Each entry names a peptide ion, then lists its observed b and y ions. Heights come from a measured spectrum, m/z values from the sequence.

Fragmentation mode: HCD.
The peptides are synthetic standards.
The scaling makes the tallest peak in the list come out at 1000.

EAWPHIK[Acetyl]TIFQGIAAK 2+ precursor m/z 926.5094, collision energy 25
m_z:147.1128; i:30; annotation:y1+
m_z:218.1499; i:20; annotation:y2+
m_z:289.1870; i:40; annotation:y3+
m_z:387.1663; i:30; annotation:b3+
m_z:459.2926; i:40; annotation:y5+
m_z:621.2780; i:30; annotation:b5+
m_z:684.9036; i:50; annotation:y12++
m_z:725.8775; i:40; annotation:b12++
m_z:733.4299; i:1000; annotation:y13++
m_z:734.3621; i:20; annotation:b6+
m_z:782.4196; i:30; annotation:b13++
m_z:817.9381; i:50; annotation:b14++
m_z:826.4696; i:270; annotation:y14++
m_z:861.9882; i:40; annotation:y15++
m_z:904.4676; i:30; annotation:b7+
m_z:948.5513; i:50; annotation:y9+
m_z:1118.6569; i:160; annotation:y10+
m_z:1231.7408; i:50; annotation:y11+
m_z:1465.8525; i:100; annotation:y13+
m_z:1563.8318; i:100; annotation:b13+

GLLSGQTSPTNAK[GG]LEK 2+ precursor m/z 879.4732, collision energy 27
m_z:147.1128; i:60; annotation:y1+
m_z:171.1128; i:70; annotation:b2+
m_z:276.1554; i:70; annotation:y2+
m_z:284.1969; i:140; annotation:b3+
m_z:371.2289; i:110; annotation:b4+
m_z:389.2395; i:120; annotation:y3+
m_z:428.2504; i:40; annotation:b5+
m_z:507.7826; i:20; annotation:y8++
m_z:556.3090; i:60; annotation:b6+
m_z:631.3774; i:100; annotation:y4+
m_z:657.3566; i:130; annotation:b7+
m_z:665.8517; i:20; annotation:y11++
m_z:685.3572; i:50; annotation:b13++
m_z:694.3624; i:80; annotation:y12++
m_z:702.4145; i:60; annotation:y5+
m_z:737.8784; i:200; annotation:y13++
m_z:744.3887; i:90; annotation:b8+
m_z:794.4205; i:170; annotation:y14++
m_z:816.4574; i:70; annotation:y6+
m_z:850.9625; i:30; annotation:y15++
m_z:917.5051; i:30; annotation:y7+
m_z:1014.5579; i:1000; annotation:y8+
m_z:1056.5320; i:30; annotation:b11+
m_z:1101.5898; i:630; annotation:y9+
m_z:1127.5691; i:20; annotation:b12+
m_z:1202.6376; i:630; annotation:y10+
m_z:1330.6962; i:110; annotation:y11+
m_z:1369.7070; i:80; annotation:b13+
m_z:1387.7175; i:240; annotation:y12+
m_z:1474.7496; i:200; annotation:y13+
m_z:1587.8336; i:30; annotation:y14+

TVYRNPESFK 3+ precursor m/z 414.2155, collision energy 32
m_z:147.1128; i:660; annotation:y1+
m_z:201.1234; i:200; annotation:b2+
m_z:294.1812; i:210; annotation:y2+
m_z:304.1579; i:90; annotation:y5++
m_z:381.2133; i:260; annotation:y3+
m_z:439.2299; i:50; annotation:y7++
m_z:510.2558; i:90; annotation:y4+
m_z:520.2878; i:50; annotation:b4+
m_z:520.7616; i:1000; annotation:y8++
m_z:570.2958; i:220; annotation:y9++
m_z:607.3086; i:150; annotation:y5+
m_z:634.3307; i:130; annotation:b5+
m_z:721.3515; i:60; annotation:y6+
m_z:731.3835; i:40; annotation:b6+
m_z:860.4261; i:30; annotation:b7+

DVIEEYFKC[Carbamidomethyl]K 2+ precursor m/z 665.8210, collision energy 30
m_z:147.1128; i:110; annotation:y1+
m_z:215.1026; i:780; annotation:b2+
m_z:307.1435; i:10; annotation:y2+
m_z:328.1867; i:230; annotation:b3+
m_z:373.1887; i:30; annotation:y5++
m_z:435.2384; i:200; annotation:y3+
m_z:437.7100; i:40; annotation:y6++
m_z:457.2293; i:100; annotation:b4+
m_z:502.2313; i:130; annotation:y7++
m_z:558.7733; i:650; annotation:y8++
m_z:582.3068; i:250; annotation:y4+
m_z:586.2719; i:60; annotation:b5+
m_z:608.3076; i:80; annotation:y9++
m_z:745.3702; i:360; annotation:y5+
m_z:749.3352; i:30; annotation:b6+
m_z:874.4128; i:560; annotation:y6+
m_z:896.4036; i:10; annotation:b7+
m_z:1003.4553; i:1000; annotation:y7+
m_z:1116.5394; i:480; annotation:y8+

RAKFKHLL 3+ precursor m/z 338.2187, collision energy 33
m_z:132.1019; i:470; annotation:y1+
m_z:228.1455; i:330; annotation:b2+
m_z:252.1581; i:70; annotation:b4++
m_z:316.2056; i:90; annotation:b5++
m_z:356.2405; i:300; annotation:b3+
m_z:382.2449; i:160; annotation:y3+
m_z:384.7350; i:550; annotation:b6++
m_z:441.2770; i:150; annotation:b7++
m_z:503.3089; i:480; annotation:b4+
m_z:510.3398; i:70; annotation:y4+
m_z:631.4039; i:1000; annotation:b5+
m_z:657.4083; i:40; annotation:y5+
m_z:768.4628; i:60; annotation:b6+

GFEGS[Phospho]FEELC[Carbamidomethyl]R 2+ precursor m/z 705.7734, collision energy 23
m_z:175.1190; i:340; annotation:y1+
m_z:205.0972; i:800; annotation:b2+
m_z:334.1397; i:460; annotation:b3+
m_z:335.1496; i:530; annotation:y2+
m_z:391.1612; i:150; annotation:b4+
m_z:448.2337; i:530; annotation:y3+
m_z:577.2762; i:750; annotation:y4+
m_z:603.7285; i:1000; annotation:y9++
m_z:677.2627; i:170; annotation:y10++
m_z:853.3873; i:330; annotation:y6+
m_z:1020.3856; i:290; annotation:y7+
m_z:1076.3972; i:120; annotation:b9+
m_z:1077.4071; i:890; annotation:y8+
m_z:1206.4497; i:130; annotation:y9+

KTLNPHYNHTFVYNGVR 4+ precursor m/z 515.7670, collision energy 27
m_z:175.1190; i:74; annotation:y1+
m_z:304.6612; i:93; annotation:y5++
m_z:331.2088; i:204; annotation:y3+
m_z:369.1894; i:93; annotation:b9+++
m_z:402.8720; i:333; annotation:y10+++
m_z:427.7296; i:56; annotation:y7++
m_z:445.2518; i:444; annotation:y4+
m_z:451.8948; i:222; annotation:b11+++
m_z:478.2534; i:19; annotation:y8++
m_z:484.7511; i:19; annotation:b8++
m_z:484.9176; i:167; annotation:b12+++
m_z:535.2637; i:93; annotation:y13+++
m_z:539.2720; i:148; annotation:b13+++
m_z:553.2805; i:241; annotation:b9++
m_z:573.2780; i:74; annotation:y14+++
m_z:596.2935; i:37; annotation:b15+++
m_z:603.8044; i:204; annotation:y10++
m_z:608.3151; i:1000; annotation:y5+
m_z:610.9727; i:56; annotation:y15+++
m_z:644.6552; i:296; annotation:y16+++
m_z:677.3386; i:296; annotation:b11++
m_z:685.3360; i:130; annotation:y11++
m_z:707.3835; i:648; annotation:y6+
m_z:726.8727; i:278; annotation:b12++
m_z:753.8655; i:56; annotation:y12++
m_z:802.3918; i:93; annotation:y13++
m_z:808.4044; i:19; annotation:b13++
m_z:854.4519; i:315; annotation:y7+
m_z:859.4133; i:56; annotation:y14++
m_z:955.4996; i:37; annotation:y8+

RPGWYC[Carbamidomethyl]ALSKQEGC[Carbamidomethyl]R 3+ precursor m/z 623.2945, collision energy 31
m_z:175.1190; i:158; annotation:y1+
m_z:389.1872; i:263; annotation:y6++
m_z:392.1711; i:368; annotation:y3+
m_z:410.6816; i:211; annotation:b6++
m_z:432.7032; i:316; annotation:y7++
m_z:446.2001; i:263; annotation:b7++
m_z:489.2453; i:105; annotation:y8++
m_z:497.2619; i:105; annotation:b4+
m_z:521.2137; i:421; annotation:y4+
m_z:546.2582; i:53; annotation:b9++
m_z:649.2722; i:1000; annotation:y5+
m_z:660.3253; i:211; annotation:b5+
m_z:674.3350; i:105; annotation:b11++
m_z:738.8563; i:53; annotation:b12++
m_z:777.3672; i:368; annotation:y6+
m_z:820.3559; i:158; annotation:b6+
m_z:847.3823; i:105; annotation:b14++
m_z:856.3876; i:105; annotation:y14++
m_z:864.3992; i:790; annotation:y7+
m_z:891.3930; i:526; annotation:b7+
m_z:977.4833; i:211; annotation:y8+
m_z:1004.4771; i:316; annotation:b8+
m_z:1048.5204; i:105; annotation:y9+
m_z:1091.5092; i:211; annotation:b9+
m_z:1219.6041; i:53; annotation:b10+

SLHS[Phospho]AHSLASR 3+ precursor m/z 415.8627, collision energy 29
m_z:175.1190; i:380; annotation:y1+
m_z:201.1234; i:210; annotation:b2+
m_z:262.1510; i:100; annotation:y2+
m_z:333.1881; i:930; annotation:y3+
m_z:335.6852; i:130; annotation:y6++
m_z:338.1823; i:90; annotation:b3+
m_z:357.1420; i:230; annotation:b6++
m_z:400.6580; i:90; annotation:b7++
m_z:446.2722; i:450; annotation:y4+
m_z:454.7029; i:110; annotation:y8++
m_z:523.2324; i:290; annotation:y9++
m_z:533.3042; i:1000; annotation:y5+
m_z:670.3631; i:200; annotation:y6+
m_z:741.4002; i:140; annotation:y7+

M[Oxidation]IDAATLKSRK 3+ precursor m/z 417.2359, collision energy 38
m_z:147.1128; i:220; annotation:y1+
m_z:195.6266; i:20; annotation:y3++
m_z:259.6741; i:80; annotation:y4++
m_z:261.1267; i:30; annotation:b2+
m_z:303.2139; i:50; annotation:y2+
m_z:316.2161; i:90; annotation:y5++
m_z:366.7400; i:160; annotation:y6++
m_z:376.1537; i:40; annotation:b3+
m_z:390.2459; i:1000; annotation:y3+
m_z:402.2585; i:140; annotation:y7++
m_z:437.7771; i:120; annotation:y8++
m_z:495.2906; i:200; annotation:y9++
m_z:518.3409; i:850; annotation:y4+
m_z:551.8326; i:20; annotation:y10++
m_z:631.4250; i:350; annotation:y5+
m_z:732.4727; i:290; annotation:y6+
m_z:803.5098; i:110; annotation:y7+
m_z:874.5469; i:40; annotation:y8+
m_z:989.5738; i:20; annotation:y9+